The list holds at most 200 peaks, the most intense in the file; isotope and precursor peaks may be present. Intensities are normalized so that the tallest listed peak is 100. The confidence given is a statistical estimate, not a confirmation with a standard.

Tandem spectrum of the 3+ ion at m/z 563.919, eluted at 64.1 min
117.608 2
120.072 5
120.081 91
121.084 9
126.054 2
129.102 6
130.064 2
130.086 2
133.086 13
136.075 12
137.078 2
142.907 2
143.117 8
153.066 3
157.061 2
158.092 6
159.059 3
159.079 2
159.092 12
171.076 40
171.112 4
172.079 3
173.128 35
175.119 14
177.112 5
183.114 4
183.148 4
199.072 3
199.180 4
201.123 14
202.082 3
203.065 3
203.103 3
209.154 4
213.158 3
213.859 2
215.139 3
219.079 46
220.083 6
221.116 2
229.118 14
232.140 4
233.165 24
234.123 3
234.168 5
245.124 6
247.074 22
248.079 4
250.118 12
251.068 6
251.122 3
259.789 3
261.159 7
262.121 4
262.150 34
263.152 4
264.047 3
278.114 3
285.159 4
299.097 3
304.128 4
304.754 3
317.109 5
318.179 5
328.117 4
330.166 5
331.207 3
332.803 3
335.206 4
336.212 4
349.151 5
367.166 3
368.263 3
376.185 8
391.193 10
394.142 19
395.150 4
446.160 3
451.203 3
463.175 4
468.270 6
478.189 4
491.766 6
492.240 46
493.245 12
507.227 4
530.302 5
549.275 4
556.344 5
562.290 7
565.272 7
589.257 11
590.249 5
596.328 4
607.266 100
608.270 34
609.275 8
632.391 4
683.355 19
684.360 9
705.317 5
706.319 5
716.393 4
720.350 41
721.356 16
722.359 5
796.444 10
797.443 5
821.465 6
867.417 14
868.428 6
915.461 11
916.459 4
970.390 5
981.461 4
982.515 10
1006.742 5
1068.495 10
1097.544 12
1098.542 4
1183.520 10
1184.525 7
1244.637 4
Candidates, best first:
1) DMFLDSNFLDTESR [99%]
Modifications: none | Chemical formula: C72H108N18O27S | Calculated mass: 1688.7352 Da | Bond coverage: 12 of 13 | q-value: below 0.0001 | From protein: mitogen-activated protein kinase kinase kinase (MAP3K5, A0A8C0M897) | Measured neutral mass: 1688.735 Da | Residues whose order the peaks leave open: D1-M2
Fragment assignments: y5 (607.266); imm F (120.081); y4 (492.240); a2 (219.079); y6 (720.350); y2 (262.150); y5+i (608.270); int. FL-CO (233.165); b2 (247.074); b3 (394.142); y6+i (721.356); int. LD (229.118); y1 (175.119); int. LD-CO (201.123); y7 (867.417); y4+i (493.245); y5-H2O (589.257); y3 (391.193); y10 (1183.520); y9 (1068.495); imm F+i (121.084); int. FLD (376.185); y5+2i (609.275); y10+i (1184.525); int. FL (261.159); y7+i (868.428); y1-NH3 (158.092); y2-NH3 (245.124); a2+i (220.083); b8 (970.390); int. DSN (317.109); int. LDT (330.166); int. FL-CO+i (234.168); int. SNF (349.151); y6+2i (722.359); y8 (981.461); b3+i (395.150); b2+i (248.079); b4 (507.227); y2+i (263.152); int. DSN-H2O (299.097); int. SN (202.082); int. DS (203.065)

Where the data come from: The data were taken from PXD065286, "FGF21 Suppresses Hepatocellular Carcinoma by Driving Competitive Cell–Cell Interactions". Derived from Canis lupus familiaris. Experimental condition: strain: MDCK; material: cells; genotype: FLAG-tagged ASK1 stable expression with tetracycline-inducible Scrib shRNA; extract: biotin switch, anti-FLAG immunoprecipitation of ASK1, trypsin digest. Digestion enzyme: trypsin. Data were collected on Q Exactive.